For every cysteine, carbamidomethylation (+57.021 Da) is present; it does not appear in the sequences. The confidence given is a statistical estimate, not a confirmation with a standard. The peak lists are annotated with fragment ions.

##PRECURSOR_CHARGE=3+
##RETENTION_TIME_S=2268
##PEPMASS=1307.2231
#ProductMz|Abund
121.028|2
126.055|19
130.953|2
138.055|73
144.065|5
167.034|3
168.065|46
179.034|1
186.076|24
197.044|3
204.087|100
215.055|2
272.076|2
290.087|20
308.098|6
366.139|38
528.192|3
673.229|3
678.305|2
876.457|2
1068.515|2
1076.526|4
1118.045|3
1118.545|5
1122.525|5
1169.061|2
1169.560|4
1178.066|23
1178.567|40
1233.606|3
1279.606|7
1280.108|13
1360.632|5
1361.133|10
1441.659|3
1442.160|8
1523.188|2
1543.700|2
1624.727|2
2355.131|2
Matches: no confident match
Neutral mass: 3918.647 Da

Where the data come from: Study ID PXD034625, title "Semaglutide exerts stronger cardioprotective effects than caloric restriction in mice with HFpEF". The sample derives from Mus musculus. Recorded for this sample: material: blood plasma. Enzymatic digestion was performed using trypsin. Fragmented using HCD.